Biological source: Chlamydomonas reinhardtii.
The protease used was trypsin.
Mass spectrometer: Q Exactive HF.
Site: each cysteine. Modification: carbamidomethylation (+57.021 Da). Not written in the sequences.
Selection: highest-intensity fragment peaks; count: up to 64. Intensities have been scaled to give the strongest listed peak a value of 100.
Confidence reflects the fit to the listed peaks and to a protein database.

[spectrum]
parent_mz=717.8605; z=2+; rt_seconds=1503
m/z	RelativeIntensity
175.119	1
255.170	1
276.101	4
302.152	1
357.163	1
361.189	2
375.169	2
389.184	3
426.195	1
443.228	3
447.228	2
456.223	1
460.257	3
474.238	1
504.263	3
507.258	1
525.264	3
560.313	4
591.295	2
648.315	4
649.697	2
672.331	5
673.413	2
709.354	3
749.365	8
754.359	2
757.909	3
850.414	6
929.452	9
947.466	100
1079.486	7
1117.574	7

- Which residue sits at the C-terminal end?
  K, that is, lysine.

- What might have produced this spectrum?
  {"VSMGLPTTGSVEEK": 0.99}

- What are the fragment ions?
  504.26  y4
591.30  y5
648.32  y6
749.37  y7
850.41  y8
947.47  y9
474.24  y9²⁺
1117.57  y11
375.17  b4
929.45  y9-H2O
357.16  b4-H2O
709.35  prec-NH3²⁺
276.10  internal SMG
302.15  internal MGL
389.18  internal SMGL

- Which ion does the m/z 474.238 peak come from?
  It is y9²⁺ at m/z 474.238: the last 9 residues (PTTGSVEEK), charge 2+.

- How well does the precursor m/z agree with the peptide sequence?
  The deviation from the calculated m/z of 717.8609 is -0.5 ppm.